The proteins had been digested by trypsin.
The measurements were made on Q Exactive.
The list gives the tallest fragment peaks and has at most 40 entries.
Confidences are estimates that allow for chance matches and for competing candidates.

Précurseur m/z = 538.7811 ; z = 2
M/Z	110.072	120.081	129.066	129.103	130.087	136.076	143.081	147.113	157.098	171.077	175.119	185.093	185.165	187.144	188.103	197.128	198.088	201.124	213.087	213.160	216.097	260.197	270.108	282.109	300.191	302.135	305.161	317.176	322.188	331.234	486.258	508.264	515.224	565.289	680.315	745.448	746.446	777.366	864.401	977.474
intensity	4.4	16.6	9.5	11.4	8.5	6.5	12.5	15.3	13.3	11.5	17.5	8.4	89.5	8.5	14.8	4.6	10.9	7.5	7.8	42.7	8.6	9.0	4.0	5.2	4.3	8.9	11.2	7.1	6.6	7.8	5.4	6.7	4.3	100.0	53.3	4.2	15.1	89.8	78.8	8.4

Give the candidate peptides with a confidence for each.
VLSPDGWFR (high)

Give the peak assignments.
  120.081 imm. F
  157.098 int SP-CO
  175.119 y1
  185.093 int SP
  185.165 a2
  201.124 int LS
  213.087 int PD
  213.160 b2
  270.108 int PDG
  300.191 b3
  305.161 y2-NH3
  322.188 y2
  508.264 y3
  565.289 y4
  680.315 y5
  777.366 y6
  864.401 y7
  977.474 y8